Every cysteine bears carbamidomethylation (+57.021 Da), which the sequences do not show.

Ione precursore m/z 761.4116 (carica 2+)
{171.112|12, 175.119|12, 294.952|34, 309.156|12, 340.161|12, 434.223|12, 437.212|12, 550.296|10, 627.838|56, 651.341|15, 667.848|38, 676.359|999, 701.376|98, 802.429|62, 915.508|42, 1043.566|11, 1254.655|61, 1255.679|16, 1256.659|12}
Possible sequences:
1. VAPPNQLTPAVQMR 99%
Formula: C66H112N20O19S | Calculated mass: 1520.8133 Da | Error: -3.1 ppm | Protein: Mastermind-like protein 2 (MAML2, Q8IZL2) | Precursor neutral mass: 1520.809 Da | Stretches of unproven order: V1-A2, P4-N5, P9-V11, Q12-M13
Peak identities: 175.119 y1 +R, 434.223 y3 +QM, 701.376 y6 +PAV, 802.429 y7 +T, 915.508 y8 +L, 1043.566 y9 +Q, 1254.655 y11 +PN, 627.838 y11^2+, 676.359 y12^2+ +P, 171.112 b2 +VA, 667.848 y12-NH3^2+, 309.156 int PPN, 340.161 int PNQ, 437.212 int PPNQ, 550.296 int PPNQL, 651.341 int PPNQLT

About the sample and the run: The sample was prepared from Homo sapiens. Note that fragmentation was by HCD.